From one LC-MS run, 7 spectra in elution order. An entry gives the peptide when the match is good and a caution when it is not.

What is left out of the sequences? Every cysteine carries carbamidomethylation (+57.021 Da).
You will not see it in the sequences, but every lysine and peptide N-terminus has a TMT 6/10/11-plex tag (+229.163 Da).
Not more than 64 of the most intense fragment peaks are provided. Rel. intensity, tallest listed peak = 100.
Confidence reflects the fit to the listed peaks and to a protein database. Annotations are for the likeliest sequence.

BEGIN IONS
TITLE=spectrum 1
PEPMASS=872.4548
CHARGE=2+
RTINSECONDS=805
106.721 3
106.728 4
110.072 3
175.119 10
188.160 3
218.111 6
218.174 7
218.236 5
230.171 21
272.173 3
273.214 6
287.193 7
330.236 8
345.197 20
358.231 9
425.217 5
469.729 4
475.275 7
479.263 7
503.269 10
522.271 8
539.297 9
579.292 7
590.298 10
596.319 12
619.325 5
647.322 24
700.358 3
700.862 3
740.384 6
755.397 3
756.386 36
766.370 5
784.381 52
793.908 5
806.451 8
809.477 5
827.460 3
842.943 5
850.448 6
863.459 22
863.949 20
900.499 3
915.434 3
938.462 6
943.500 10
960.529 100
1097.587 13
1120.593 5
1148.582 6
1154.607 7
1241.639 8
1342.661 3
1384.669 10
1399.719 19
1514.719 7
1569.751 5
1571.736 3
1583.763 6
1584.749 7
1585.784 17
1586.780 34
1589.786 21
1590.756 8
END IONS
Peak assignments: 110.072 (imm H), 175.119 (y1+), 230.171 (whole tag), 272.173 (y2+), 345.197 (b1+), 425.217 (y4-NH3+), 469.729 (b8++), 475.275 (a3+), 503.269 (b3+), 522.271 (y5-NH3+), 539.297 (y5+), 579.292 (y6-NH3+), 590.298 (b4+), 596.319 (y6+), 619.325 (a5+), 647.322 (b5+), 700.358 (y15++), 700.862 (y15++ isotope), 756.386 (a6+), 766.370 (b6-H2O+), 784.381 (b6+), 806.451 (y8+), 863.949 (parent-NH3++), 938.462 (b8+), 943.500 (y10-NH3+), 960.529 (y10+), 1097.587 (y11+), 1120.593 (a10+), 1148.582 (b10+), 1154.607 (y12+), 1241.639 (y13+), 1399.719 (y15+)
Possible peptides:
1. DGTSGHPGPIGPP(ox)GPR [moderate]

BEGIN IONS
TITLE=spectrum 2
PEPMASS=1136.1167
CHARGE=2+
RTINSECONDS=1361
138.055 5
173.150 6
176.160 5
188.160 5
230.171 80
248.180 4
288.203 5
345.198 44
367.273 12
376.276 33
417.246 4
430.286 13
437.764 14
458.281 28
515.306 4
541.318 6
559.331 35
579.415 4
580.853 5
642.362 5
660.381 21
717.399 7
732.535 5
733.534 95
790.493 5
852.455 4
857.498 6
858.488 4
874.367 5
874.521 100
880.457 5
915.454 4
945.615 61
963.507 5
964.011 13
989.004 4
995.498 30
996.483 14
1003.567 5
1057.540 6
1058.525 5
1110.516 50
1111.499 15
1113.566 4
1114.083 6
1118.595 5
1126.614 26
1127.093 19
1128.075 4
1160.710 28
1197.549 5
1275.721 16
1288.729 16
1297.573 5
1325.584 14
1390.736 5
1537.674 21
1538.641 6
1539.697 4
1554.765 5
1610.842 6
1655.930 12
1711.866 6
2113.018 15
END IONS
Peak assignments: 230.171 (whole tag), 345.198 (b1+), 376.276 (y1+), 430.286 (a2+), 458.281 (b2+), 541.318 (b3-H2O+), 559.331 (b3+), 642.362 (b4-H2O+), 660.381 (b4+), 717.399 (b5+), 733.534 (y2+), 880.457 (b6+), 945.615 (y4+), 963.507 (y13++), 964.011 (y13++ isotope), 995.498 (b7+), 1110.516 (b8+), 1126.614 (parent-H2O++), 1127.093 (parent-NH3++), 1160.710 (y6+), 1197.549 (b9+), 1275.721 (y7+), 1325.584 (b10+), 1390.736 (y8+), 1537.674 (b12+), 1610.842 (y10+), 1711.866 (y11+)
Possible peptides:
1. DLTTGYDDSQPDKK at M+1 [very strong]
Cleavages seen: 12 of 13; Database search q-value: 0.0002

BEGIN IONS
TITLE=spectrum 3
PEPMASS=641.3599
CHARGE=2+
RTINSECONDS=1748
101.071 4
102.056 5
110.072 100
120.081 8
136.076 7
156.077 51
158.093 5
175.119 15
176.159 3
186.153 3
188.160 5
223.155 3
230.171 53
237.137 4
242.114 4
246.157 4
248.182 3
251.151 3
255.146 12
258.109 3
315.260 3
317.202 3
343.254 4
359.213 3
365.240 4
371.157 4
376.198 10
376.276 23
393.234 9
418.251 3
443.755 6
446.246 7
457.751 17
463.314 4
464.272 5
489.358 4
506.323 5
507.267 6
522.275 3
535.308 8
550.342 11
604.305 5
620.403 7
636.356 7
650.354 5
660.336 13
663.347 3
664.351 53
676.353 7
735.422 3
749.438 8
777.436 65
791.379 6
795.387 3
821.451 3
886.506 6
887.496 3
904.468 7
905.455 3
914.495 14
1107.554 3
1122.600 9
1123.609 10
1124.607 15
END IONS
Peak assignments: 102.056 (imm E), 110.072 (imm H), 136.076 (imm Y), 156.077 (y1+), 223.155 (internal LH-CO), 230.171 (whole tag), 237.137 (y2-H2O+), 251.151 (internal LH), 255.146 (y2+), 365.240 (a1+), 393.234 (b1+), 457.751 (b6++), 464.272 (b2+), 535.308 (b3+), 636.356 (a4+), 664.351 (b4+), 749.438 (a5+), 777.436 (b5+), 886.506 (a6+), 914.495 (b6+)
Possible peptides:
1. YAAELHLVH [very strong]
Precursor error: -2.2 ppm; Cleavages seen: 8 of 8; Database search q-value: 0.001; Specificity: one end was not made by the enzyme

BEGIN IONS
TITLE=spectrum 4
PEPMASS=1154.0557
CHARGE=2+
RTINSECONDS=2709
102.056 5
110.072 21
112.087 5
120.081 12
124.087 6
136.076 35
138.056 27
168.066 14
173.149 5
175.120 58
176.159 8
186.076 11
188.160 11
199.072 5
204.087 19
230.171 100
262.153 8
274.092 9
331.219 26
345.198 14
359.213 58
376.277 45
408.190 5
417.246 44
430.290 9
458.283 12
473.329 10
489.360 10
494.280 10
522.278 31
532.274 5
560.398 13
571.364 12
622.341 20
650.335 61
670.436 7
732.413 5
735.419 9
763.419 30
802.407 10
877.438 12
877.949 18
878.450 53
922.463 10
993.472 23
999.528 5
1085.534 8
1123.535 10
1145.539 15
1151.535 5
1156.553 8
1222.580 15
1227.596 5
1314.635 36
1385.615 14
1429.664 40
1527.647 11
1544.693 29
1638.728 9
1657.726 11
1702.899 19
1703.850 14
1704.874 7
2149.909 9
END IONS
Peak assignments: 102.056 (imm E), 112.087 (imm R-NH3), 136.076 (imm Y), 175.120 (y1+), 230.171 (whole tag), 331.219 (a1+), 359.213 (b1+), 417.246 (y3+), 494.280 (a2+), 522.278 (b2+), 532.274 (y4+), 622.341 (a3+), 650.335 (b3+), 763.419 (b4+), 878.450 (b5+), 922.463 (y7+), 993.472 (b6+), 1085.534 (y8+), 1145.539 (parent-NH3++), 1151.535 (b8+), 1156.553 (y9+), 1222.580 (b9+), 1227.596 (y10+), 1314.635 (y11+), 1429.664 (y12+), 1527.647 (y13-NH3+), 1544.693 (y13+)
Possible peptides:
1. EYQLN(deam)DSAAYYLNDLER [very strong]
Precursor error: +2.7 ppm; Cleavages seen: 13 of 16; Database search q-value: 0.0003

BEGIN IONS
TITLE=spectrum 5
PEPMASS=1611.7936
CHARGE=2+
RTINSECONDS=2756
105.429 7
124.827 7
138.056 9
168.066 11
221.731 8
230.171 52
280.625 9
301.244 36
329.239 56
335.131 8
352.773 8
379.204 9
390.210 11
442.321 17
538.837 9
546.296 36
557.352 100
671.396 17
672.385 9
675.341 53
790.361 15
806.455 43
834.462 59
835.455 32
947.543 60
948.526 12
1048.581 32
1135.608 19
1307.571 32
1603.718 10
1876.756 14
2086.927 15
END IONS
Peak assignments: 230.171 (whole tag), 301.244 (a1+), 329.239 (b1+), 390.210 (y3+), 442.321 (b2+), 546.296 (y5+), 557.352 (b3+), 671.396 (b4+), 675.341 (y6+), 790.361 (y7+), 806.455 (a5+), 834.462 (b5+), 947.543 (b6+), 1048.581 (b7+), 1135.608 (b8+), 1307.571 (y12+), 2086.927 (y19+)
Possible peptides:
1. VLDNYLTSPLPEEVDETSAEDEGVSQR at M+1 [very strong]
Cleavages seen: 13 of 26; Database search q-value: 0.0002

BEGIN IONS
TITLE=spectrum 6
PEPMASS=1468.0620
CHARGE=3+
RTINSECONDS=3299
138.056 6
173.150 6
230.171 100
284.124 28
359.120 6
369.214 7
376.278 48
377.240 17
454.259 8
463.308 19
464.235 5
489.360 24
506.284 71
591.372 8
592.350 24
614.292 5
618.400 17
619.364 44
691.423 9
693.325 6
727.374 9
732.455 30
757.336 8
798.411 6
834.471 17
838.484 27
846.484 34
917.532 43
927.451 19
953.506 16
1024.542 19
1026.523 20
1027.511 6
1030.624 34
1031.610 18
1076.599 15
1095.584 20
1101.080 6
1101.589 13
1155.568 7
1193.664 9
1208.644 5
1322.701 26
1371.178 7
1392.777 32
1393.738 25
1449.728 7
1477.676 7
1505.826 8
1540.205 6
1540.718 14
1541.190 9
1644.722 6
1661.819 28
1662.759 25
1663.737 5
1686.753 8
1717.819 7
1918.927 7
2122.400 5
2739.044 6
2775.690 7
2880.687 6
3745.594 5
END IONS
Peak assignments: 230.171 (whole tag), 376.278 (y1+), 377.240 (b1+), 489.360 (y2+), 506.284 (b2+), 591.372 (a3+), 618.400 (y3+), 619.364 (b3+), 732.455 (b4+), 834.471 (y5+), 846.484 (b5+), 917.532 (b6+), 1030.624 (b7+), 1076.599 (y7+), 1193.664 (b8+), 1322.701 (b9+), 1449.728 (y10+), 1540.205 (y21++), 1540.718 (y21++ isotope), 1661.819 (y12+)
Possible peptides:
1. FEIINAIYEPTEEECEWKPDEEDEISEELK at M+1 [very strong]
Cleavages seen: 16 of 29; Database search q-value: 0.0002

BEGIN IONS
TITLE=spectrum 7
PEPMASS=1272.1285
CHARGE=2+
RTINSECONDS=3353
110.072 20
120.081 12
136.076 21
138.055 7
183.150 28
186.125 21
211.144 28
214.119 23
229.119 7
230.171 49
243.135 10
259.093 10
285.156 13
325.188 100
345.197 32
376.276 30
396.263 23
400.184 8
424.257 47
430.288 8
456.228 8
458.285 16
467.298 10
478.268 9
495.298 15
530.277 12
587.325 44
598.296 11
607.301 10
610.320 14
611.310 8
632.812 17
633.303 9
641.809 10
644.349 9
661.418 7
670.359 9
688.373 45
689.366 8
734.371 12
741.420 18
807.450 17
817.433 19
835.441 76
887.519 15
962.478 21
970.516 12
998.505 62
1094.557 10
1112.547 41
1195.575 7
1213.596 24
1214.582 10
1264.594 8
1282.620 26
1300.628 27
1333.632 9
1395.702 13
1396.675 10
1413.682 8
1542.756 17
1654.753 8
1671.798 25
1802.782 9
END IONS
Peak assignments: 120.081 (imm F), 136.076 (imm Y), 183.150 (internal PL-CO), 186.125 (internal NV-CO), 211.144 (internal PL), 214.119 (internal NV), 229.119 (y2-H2O+), 230.171 (whole tag), 243.135 (internal IE), 259.093 (internal EE), 285.156 (internal NVA), 325.188 (internal PLN), 345.197 (b1+), 400.184 (internal NVAD), 424.257 (internal PLNV), 430.288 (a2+), 456.228 (internal MPLN), 458.285 (b2+), 587.325 (b3+), 610.320 (internal PLNVAD), 670.359 (b4-H2O+), 688.373 (b4+), 741.420 (y7+), 807.450 (a5+), 817.433 (b5-H2O+), 835.441 (b5+), 970.516 (a6+), 998.505 (b6+), 1112.547 (b7+), 1195.575 (b8-H2O+), 1213.596 (b8+), 1282.620 (b9-H2O+), 1300.628 (b9+), 1395.702 (b10-H2O+), 1396.675 (b10-NH3+), 1542.756 (b11+), 1671.798 (b12+)
Possible peptides:
1. DIETFYNTSIEEMPLNVADL [very strong]
Precursor error: +2.9 ppm; Cleavages seen: 12 of 19; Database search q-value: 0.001; Specificity: one end was not made by the enzyme

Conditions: The sample is from Homo sapiens. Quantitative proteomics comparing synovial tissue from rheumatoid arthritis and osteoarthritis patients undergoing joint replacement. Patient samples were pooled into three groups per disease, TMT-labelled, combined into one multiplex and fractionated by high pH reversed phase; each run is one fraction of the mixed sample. Synovial tissue lysed in SDT buffer (SDS, Tris, DTT), trypsin digestion, TMT labelling, high pH reversed-phase fractionation into fractions, LC-MS/MS on Q Exactive. The sample: run type: fraction series; material: synovial tissue; mixed groups: rheumatoid arthritis pools and osteoarthritis pools; extract: high pH reversed-phase peptide fraction. Proteins were cut into peptides with trypsin. Peptides were fragmented with HCD and the spectra were recorded on Q Exactive.